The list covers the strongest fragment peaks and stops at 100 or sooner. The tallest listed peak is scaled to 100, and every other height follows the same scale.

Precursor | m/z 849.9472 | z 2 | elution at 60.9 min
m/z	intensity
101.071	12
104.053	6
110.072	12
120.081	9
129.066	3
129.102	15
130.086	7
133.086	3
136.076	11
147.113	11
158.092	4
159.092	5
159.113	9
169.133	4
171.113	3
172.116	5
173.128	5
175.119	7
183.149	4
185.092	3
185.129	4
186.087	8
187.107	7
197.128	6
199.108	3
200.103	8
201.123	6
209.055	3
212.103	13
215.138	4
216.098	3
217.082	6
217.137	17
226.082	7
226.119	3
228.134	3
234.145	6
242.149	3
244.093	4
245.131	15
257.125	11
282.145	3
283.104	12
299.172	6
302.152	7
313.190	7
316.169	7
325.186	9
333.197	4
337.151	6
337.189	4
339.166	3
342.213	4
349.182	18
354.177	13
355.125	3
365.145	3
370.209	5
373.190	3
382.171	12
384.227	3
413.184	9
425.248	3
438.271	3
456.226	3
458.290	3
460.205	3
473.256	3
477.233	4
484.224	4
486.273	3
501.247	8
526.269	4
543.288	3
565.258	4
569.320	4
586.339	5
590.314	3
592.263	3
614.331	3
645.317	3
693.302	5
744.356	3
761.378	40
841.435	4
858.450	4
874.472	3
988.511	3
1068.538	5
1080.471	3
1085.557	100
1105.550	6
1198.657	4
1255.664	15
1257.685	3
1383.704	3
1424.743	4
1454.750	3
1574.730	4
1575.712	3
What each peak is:
ion	m/z
y10	1085.557
y7	761.378
y3	349.182
a2	217.137
b2	245.131
y12	1255.664
immonium Q	101.071
int. AQG	257.125
int. LPN	325.186
b5	501.247
b3	316.169
y1	175.119
int. QGL	299.172
immonium M	104.053
a6	586.339
y10-NH3	1068.538
int. LAQG	370.209
precursor-NH3^2	841.435
y1-NH3	158.092
y5	565.258
b5-NH3	484.224
y11	1198.657
int. LPNI	438.271
y9	988.511
a5	473.256
y7-NH3	744.356
y8	874.472
y10^2	543.288
y14	1454.750
b6	614.331
y13	1383.704
Interpretation: MLAQGLPNIPVTDSSR
ID confidence: 0.99
Competing matches: nothing close
Mods: none; Chemical formula: C72H123N21O24S; Error: +1.6 ppm; Matched intensity: 47%; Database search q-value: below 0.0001; Protein: Otefin (Ote, P20240); Location: 19-34; Organism: Drosophila melanogaster; Stretches of unproven order: M1-L2, P10-V11, T12-D13

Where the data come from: Material from Drosophila melanogaster was analysed. The digesting enzyme was trypsin. MS instrument: Q Exactive | fragmentation: HCD.